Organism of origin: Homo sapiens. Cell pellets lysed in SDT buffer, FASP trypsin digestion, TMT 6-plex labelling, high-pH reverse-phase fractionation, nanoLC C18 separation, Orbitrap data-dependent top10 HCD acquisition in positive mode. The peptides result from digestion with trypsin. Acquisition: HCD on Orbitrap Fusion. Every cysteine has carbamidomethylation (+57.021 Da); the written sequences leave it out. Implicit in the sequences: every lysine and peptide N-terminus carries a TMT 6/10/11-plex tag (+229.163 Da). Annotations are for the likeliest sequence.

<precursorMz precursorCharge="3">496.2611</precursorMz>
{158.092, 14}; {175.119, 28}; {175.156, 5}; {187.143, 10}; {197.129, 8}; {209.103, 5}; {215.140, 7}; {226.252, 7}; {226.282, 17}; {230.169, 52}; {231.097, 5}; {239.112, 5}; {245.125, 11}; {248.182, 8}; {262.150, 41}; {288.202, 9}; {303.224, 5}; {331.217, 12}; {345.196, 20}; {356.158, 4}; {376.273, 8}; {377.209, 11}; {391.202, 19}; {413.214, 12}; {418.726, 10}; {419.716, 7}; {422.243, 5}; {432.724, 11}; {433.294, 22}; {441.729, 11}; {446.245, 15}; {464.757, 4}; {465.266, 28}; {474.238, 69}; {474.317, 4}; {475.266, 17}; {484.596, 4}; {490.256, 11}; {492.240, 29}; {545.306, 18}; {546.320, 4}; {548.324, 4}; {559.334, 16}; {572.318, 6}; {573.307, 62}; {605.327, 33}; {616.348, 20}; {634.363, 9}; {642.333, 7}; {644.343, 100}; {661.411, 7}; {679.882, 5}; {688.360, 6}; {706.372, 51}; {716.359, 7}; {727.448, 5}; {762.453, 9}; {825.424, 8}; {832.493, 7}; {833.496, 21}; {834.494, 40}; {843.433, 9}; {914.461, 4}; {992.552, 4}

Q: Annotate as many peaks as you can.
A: y(1) (175.119), y(2) (262.150), y(4) (492.240), y(5) (605.327), y(6) (706.372), y(7) (843.433), y(8) (914.461), b(1) (345.196), b(2) (474.238), b(3) (573.307), b(4) (644.343), b(5)(2+) (391.202), b(6)(2+) (441.729), y(1)-17 (158.092), y(2)-17 (245.125), y(6)-18 (688.360), y(7)-18 (825.424), y(7)-18(2+) (413.214), b(6)-18(2+) (432.724), a(2) (446.245), a(3) (545.306), a(4) (616.348), parent-18(3+) (490.256), TL-28 internal (187.143), TL-18 internal (197.129), AH internal (209.103), TL internal (215.140), TE internal (231.097), HT internal (239.112), cleaved tag (230.169)

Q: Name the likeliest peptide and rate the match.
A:
* DEVAHTLTESR, probability 0.99